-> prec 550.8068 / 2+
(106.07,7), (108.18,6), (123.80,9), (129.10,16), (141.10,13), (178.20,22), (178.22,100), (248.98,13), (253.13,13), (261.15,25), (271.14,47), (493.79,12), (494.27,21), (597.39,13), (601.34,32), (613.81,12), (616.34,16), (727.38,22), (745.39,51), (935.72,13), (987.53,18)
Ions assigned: {"y2": 261.15, "y6": 616.34, "y7": 745.39, "y8": 987.53, "y8^2+": 494.27, "b6": 727.38, "y1-18": 129.10}
Peptide: LK(+114.04)EGANINK (0.99)
Molecular formula: C46H81N15O16
Precursor error: +0.4 ppm
Intensity explained: 35%
Cleavages seen: 5 of 8
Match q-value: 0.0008

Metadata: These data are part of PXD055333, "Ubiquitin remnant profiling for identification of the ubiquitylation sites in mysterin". Sampled organism(s): Homo sapiens. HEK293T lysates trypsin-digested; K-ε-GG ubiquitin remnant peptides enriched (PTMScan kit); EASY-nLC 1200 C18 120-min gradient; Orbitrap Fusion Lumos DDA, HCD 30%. Sample details: strain: HEK293T; material: cells; genotype: mysterin RING finger and RZ finger mutant (H4014N/H4509A) overexpression; extract: K-ε-GG ubiquitin remnant peptide enrichment. Proteins were digested with trypsin. Mass spectrometer: Orbitrap Fusion Lumos. Fragmentation method: HCD.